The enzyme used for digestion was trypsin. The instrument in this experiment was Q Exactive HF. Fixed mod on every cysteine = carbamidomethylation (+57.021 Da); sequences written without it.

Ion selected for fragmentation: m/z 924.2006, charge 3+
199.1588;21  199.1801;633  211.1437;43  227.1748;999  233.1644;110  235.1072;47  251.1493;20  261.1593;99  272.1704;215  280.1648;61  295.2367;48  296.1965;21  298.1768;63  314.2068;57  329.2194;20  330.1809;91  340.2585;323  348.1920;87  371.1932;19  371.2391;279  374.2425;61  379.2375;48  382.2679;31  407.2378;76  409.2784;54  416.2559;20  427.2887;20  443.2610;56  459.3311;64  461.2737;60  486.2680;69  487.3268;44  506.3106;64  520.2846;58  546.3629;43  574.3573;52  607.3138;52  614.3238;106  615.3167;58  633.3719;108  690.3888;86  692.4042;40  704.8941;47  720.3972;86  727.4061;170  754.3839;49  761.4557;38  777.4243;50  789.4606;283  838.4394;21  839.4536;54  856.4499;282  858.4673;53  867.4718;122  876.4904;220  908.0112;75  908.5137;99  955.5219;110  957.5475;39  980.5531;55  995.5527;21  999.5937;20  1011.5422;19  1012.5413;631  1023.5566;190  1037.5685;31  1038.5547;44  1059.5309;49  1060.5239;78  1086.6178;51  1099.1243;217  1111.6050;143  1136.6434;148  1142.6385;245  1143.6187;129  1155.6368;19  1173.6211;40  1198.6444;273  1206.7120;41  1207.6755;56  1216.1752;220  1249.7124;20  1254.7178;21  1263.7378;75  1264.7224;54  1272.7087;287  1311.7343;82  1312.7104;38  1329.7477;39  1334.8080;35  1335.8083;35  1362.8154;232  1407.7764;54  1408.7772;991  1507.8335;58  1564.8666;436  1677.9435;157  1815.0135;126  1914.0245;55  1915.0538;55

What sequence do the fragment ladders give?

For precursor m/z 924.2006 and charge 3+: neutral mass 2769.580 Da.

The y ladder begins at 19.018 (water plus a proton) and is read from the C-terminus:
y2 272.1704: +253.1526 = possibly P + R (order not shown)
y3 371.2391: +99.0687 = V
y4 486.2680: +115.0289 = D
y5 614.3238: +128.0558 = Q
y6 727.4061: +113.0823 = L/I
y7 856.4499: +129.0438 = perhaps E
y8 955.5219: +99.0720 = V
y9 1012.5413: +57.0194 = G
y10 1111.6050: +99.0637 = V
y11 1198.6444: +87.0394 = S
y12 1311.7343: +113.0899 = L/I
y13 1408.7772: +97.0429 = P
y14 1507.8335: +99.0563 = V
y15 1564.8666: +57.0331 = G
y16 1677.9435: +113.0769 = L/I
y17 1815.0135: +137.0700 = H
From the final y ion to the full peptide (MH+): 955.57 = a gap, not read here

b ladder (N-terminus first), start = proton (1.007):
b2 227.1748: +226.1675 = perhaps L/I + L/I
b3 340.2585: +113.0837 = L/I
b4 487.3268: +147.0683 = F
b5 574.3573: +87.0305 = S
b ion 1206.7120: +632.3547 = a gap, not read here
b ion 1263.7378: +57.0258 = G
b ion 1362.8154: +99.0776 = V

b 574.3573 plus y 1815.0135 differs from the neutral mass plus two protons by 382.22 = a gap, not read here

Combined: <226.1675>LFS<382.22>HLGVPLSVGV<129.0438>LQDV<253.1526>. These steps give only the mass of each gap. L is written for L/I.

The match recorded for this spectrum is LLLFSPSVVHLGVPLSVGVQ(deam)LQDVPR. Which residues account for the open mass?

- LL: calculated 226.168, observed 226.1675
- PSVV: calculated 382.222, observed 382.22
- Q(deam): calculated 129.043, observed 129.0438
- PR: calculated 253.154, observed 253.1526
Peptide mass: 2769.579 Da (calculated).

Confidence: very strong
Fragment assignments: 199.1801 is a2 | 211.1437 is internal PL | 227.1748 is b2 | 233.1644 is internal LF-CO | 235.1072 is internal FS | 251.1493 is internal HL | 261.1593 is internal LF | 272.1704 is y2 | 280.1648 is internal PLS-H2O | 298.1768 is internal PLS | 330.1809 is internal LFS-H2O | 340.2585 is b3 | 348.1920 is internal LFS | 371.1932 is internal Q(deam)LQ | 371.2391 is y3 | 374.2425 is internal LLF | 407.2378 is internal VHLG | 459.3311 is a4 | 461.2737 is internal LLFS | 486.2680 is y4 | 487.3268 is b4 | 520.2846 is internal PSVVH | 546.3629 is a5 | 574.3573 is b5 | 614.3238 is y5 | 633.3719 is internal PSVVHL | 704.8941 is y13^2+ | 727.4061 is y6 | 838.4394 is y7-H2O | 856.4499 is y7 | 908.0112 is y17^2+ | 908.5137 is y17^2+ M+1 | 955.5219 is y8 | 957.5475 is y18^2+ | 1012.5413 is y9 | 1099.1243 is y21^2+ | 1111.6050 is y10 | 1142.6385 is y22^2+ | 1198.6444 is y11 | 1206.7120 is b11 | 1207.6755 is y23-NH3^2+ | 1216.1752 is y23^2+ | 1263.7378 is b12 | 1272.7087 is y24^2+ | 1311.7343 is y12 | 1334.8080 is a13 | 1335.8083 is a13 M+1 | 1362.8154 is b13 | 1408.7772 is y13 | 1507.8335 is y14 | 1564.8666 is y15 | 1677.9435 is y16 | 1815.0135 is y17